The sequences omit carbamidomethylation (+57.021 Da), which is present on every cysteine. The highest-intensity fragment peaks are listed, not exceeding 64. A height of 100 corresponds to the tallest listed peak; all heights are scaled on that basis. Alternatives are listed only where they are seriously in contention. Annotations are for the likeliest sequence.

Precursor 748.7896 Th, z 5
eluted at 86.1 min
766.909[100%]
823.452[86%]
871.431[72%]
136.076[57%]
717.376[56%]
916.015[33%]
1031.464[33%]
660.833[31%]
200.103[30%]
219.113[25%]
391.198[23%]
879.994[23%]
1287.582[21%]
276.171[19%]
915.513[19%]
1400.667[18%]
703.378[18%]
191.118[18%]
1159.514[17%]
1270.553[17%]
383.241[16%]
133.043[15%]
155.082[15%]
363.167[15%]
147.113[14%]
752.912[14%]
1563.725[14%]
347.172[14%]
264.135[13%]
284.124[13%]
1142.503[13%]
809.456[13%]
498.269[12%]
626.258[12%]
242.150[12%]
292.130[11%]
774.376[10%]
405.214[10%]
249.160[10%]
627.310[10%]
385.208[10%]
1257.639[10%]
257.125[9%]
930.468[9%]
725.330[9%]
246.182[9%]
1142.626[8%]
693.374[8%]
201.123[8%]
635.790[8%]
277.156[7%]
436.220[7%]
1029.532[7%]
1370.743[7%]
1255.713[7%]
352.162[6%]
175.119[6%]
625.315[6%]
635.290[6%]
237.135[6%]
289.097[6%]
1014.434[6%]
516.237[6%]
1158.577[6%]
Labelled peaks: y7+ = 871.431; imm Y = 136.076; y8+ = 1031.464; y10+ = 1287.582; y11+ = 1400.667; y9+ = 1159.514; y10-NH3+ = 1270.553; y3+ = 383.241; imm C(cam) = 133.043; AQY internal = 363.167; y1+ = 147.113; y12+ = 1563.725; FAQ internal = 347.172; y9-NH3+ = 1142.503; y4+ = 498.269; PFEDH internal = 626.258; y6+ = 774.376; a3+ = 405.214; y5+ = 627.310; PFEDHV internal = 725.330; y2+ = 246.182; y10-H2O++ M+1 = 635.790; y7++ = 436.220; DHV internal = 352.162; y10-H2O++ = 635.290; y8-NH3+ = 1014.434; y8++ = 516.237
Match: [Acetyl]-FKDLGEENFKALVLIAFAQYLQQCPFEDHVK 0.65 / FKDLGEENFK[Acetyl]ALVLIAFAQYLQQCPFEDHVK 0.20
Source protein: Albumin (ALB, P02768)
Position in protein: 35-65
Organism: Homo sapiens

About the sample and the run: Biological source: Homo sapiens. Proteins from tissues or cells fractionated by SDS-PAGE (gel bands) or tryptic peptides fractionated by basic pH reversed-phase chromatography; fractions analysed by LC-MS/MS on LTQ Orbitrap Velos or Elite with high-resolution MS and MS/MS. Conditions of this sample: clinical group: histologically normal; time: fetal; material: gut; extract: SDS-PAGE gel protein fractionation; method: gel fractionation, LTQ Orbitrap Velos; fraction: 12. The digestion used trypsin. Fragmentation mode: HCD.